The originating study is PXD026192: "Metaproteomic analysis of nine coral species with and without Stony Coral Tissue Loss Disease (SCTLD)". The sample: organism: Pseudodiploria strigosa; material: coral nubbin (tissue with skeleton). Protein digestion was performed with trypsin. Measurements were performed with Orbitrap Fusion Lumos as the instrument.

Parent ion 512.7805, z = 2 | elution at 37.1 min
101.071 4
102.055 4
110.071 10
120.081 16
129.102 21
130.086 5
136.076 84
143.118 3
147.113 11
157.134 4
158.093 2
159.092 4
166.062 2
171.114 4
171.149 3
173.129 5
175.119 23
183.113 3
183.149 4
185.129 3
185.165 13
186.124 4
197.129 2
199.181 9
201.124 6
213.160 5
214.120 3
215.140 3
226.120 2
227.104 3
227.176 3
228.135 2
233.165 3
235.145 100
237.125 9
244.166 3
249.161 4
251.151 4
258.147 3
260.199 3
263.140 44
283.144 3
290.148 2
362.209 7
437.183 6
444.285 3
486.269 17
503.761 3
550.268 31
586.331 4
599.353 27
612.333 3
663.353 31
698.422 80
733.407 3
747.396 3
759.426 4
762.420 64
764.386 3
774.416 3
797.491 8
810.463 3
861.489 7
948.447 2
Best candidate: YVVILM(ox)DR, 99%
Elemental formula: C46H77N11O13S
Monoisotopic mass: 1023.5423 Da
Observed mass: 1023.546 Da
Fragment matches:
136.076	imm Y
158.093	y1-NH3
175.119	y1
185.165	internal-VI-CO
199.181	internal-IL-CO
213.160	internal-VI
227.176	internal-IL
235.145	a2
263.140	b2
290.148	y2
362.209	b3
437.183	y3
486.269	y4-CH4SO
550.268	y4
599.353	y5-CH4SO
663.353	y5
698.422	y6-CH4SO
762.420	y6
797.491	y7-CH4SO
861.489	y7